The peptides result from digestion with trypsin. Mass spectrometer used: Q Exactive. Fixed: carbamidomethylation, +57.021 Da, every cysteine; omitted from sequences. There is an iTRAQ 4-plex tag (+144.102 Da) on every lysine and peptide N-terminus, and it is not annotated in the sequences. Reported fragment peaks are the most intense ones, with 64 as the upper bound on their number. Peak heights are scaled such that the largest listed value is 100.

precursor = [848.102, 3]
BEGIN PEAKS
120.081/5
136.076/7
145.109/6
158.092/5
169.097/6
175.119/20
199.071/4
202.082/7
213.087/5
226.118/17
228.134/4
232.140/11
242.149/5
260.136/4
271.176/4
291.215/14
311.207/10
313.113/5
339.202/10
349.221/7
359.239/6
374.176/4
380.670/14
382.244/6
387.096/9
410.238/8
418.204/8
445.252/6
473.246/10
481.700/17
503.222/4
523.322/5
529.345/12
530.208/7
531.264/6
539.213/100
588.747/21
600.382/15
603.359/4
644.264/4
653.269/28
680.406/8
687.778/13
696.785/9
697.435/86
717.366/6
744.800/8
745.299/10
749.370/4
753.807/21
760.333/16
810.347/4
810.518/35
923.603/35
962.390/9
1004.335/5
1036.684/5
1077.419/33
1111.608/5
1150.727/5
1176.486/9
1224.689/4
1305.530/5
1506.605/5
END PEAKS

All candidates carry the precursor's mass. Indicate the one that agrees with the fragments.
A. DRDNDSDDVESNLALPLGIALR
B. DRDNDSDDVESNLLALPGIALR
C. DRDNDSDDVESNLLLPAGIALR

Choice C, DRDNDSDDVESNLLLPAGIALR. Per candidate, the matched b and y ions number 22 for A, 23 for B and 26 for C.

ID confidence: 0.99
Interpreted peaks: intact tag at 145.109, y1-NH3 at 158.092, int PA at 169.097, y1 at 175.119, int SN at 202.082, int PAG at 226.118, int NL at 228.134, a1 at 232.140, int AGI at 242.149, b1 at 260.136, y2-NH3 at 271.176, int LPAG at 339.202, y7 2+ at 349.221, y3 at 359.239, b5 2+ at 380.670, int PAGIA at 410.238, b7 2+ at 481.700, int PAGIAL at 523.322, y5 at 529.345, b8-H2O 2+ at 530.208, b3 at 531.264, b8 2+ at 539.213, b9 2+ at 588.747, y6 at 600.382, b10-H2O 2+ at 644.264, b10 2+ at 653.269, y7-NH3 at 680.406, b11-H2O 2+ at 687.778, b11 2+ at 696.785, y7 at 697.435, b12-H2O 2+ at 744.800, b12-NH3 2+ at 745.299, b12 2+ at 753.807, b5 at 760.333, b13 2+ at 810.347, y8 at 810.518, y9 at 923.603, b7 at 962.390, y10 at 1036.684, b8 at 1077.419, y11 at 1150.727, b9 at 1176.486, b10 at 1305.530, b12 at 1506.605